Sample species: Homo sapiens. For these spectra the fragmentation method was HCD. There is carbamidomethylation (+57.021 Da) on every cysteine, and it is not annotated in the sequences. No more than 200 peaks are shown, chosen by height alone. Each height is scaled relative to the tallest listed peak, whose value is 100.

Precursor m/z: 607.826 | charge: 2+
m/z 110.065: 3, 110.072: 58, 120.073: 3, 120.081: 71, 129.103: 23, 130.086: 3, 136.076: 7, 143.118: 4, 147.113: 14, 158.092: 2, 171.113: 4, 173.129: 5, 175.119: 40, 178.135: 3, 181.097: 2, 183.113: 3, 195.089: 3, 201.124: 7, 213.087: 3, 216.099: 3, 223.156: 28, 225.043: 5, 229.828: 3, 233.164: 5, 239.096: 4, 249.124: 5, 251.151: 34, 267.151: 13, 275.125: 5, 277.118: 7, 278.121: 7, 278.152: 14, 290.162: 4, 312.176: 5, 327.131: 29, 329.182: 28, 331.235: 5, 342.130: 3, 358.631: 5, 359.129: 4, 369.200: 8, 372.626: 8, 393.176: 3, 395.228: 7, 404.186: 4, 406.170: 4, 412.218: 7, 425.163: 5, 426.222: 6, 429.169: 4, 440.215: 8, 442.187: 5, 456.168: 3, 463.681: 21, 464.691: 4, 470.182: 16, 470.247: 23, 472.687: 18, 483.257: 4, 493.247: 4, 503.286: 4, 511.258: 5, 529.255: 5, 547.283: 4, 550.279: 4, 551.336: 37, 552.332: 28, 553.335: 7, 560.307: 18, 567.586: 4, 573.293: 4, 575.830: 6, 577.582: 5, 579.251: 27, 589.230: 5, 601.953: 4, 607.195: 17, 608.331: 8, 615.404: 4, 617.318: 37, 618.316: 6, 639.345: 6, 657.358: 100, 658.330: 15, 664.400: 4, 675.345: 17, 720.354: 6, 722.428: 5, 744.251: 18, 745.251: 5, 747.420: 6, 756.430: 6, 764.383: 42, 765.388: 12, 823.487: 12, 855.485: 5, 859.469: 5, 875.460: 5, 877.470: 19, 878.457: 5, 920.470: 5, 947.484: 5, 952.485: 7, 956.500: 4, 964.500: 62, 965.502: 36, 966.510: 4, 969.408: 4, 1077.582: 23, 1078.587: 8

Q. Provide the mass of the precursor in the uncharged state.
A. Multiplying (m/z − 1.00728) by 2 gives a neutral mass of 1213.637 Da.

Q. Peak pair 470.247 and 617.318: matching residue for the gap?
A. For a gap of 147.071, the match is phenylalanine (F), with residue mass 147.068.

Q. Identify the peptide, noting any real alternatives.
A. HLSLFFTGHR (prob. 0.99)

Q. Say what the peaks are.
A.
110.072: immonium H
120.081: immonium F
158.092: y1-NH3
175.119: y1
223.156: a2
251.151: b2
312.176: y2
369.200: y3
470.247: y4
617.318: y5
618.316: y5 13C
764.383: y6
765.388: y6 13C
859.469: y7-H2O
877.470: y7
947.484: y8-NH3
964.500: y8
965.502: y8 13C
966.510: y8 13C2
1077.582: y9
1078.587: y9 13C

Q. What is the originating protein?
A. Regulator of G-protein signaling 3 (RGS3, P49796), residues 995 to 1004.

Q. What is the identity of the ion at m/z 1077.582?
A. Identity of m/z 1077.582: y9 - the last 9 residues (LSLFFTGHR), charge 1+.